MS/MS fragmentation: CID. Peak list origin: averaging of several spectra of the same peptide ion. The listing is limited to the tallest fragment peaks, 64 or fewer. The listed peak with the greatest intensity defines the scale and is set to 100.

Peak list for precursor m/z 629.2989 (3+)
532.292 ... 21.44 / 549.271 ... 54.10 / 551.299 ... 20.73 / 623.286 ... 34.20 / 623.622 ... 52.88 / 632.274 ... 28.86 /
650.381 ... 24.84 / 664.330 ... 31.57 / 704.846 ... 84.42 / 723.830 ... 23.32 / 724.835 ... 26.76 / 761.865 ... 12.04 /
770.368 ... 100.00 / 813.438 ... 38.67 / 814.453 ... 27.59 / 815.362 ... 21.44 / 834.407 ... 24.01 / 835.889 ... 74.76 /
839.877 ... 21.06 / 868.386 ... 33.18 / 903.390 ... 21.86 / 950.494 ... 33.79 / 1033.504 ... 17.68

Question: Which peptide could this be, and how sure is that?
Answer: NTMMTEDIHYVGFLSK (confidence 99%)

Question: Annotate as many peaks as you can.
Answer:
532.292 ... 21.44 [y(9)++] / 549.271 ... 54.10 [?] / 551.299 ... 20.73 [?] / 623.286 ... 34.20 [precursor-H2O+++] / 623.622 ... 52.88 [precursor-H2O+++ M+1] / 632.274 ... 28.86 [?] /
650.381 ... 24.84 [y(6)] / 664.330 ... 31.57 [?] / 704.846 ... 84.42 [y(12)++] / 723.830 ... 23.32 [?] / 724.835 ... 26.76 [?] / 761.865 ... 12.04 [?] /
770.368 ... 100.00 [y(13)++] / 813.438 ... 38.67 [y(7)] / 814.453 ... 27.59 [y(7) M+1] / 815.362 ... 21.44 [?] / 834.407 ... 24.01 [?] / 835.889 ... 74.76 [y(14)++] /
839.877 ... 21.06 [?] / 868.386 ... 33.18 [?] / 903.390 ... 21.86 [?] / 950.494 ... 33.79 [y(8)] / 1033.504 ... 17.68 [?]

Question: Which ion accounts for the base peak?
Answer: The ion y(13)++ accounts for m/z 770.368: the last 13 residues (MTEDIHYVGFLSK), charge 2+.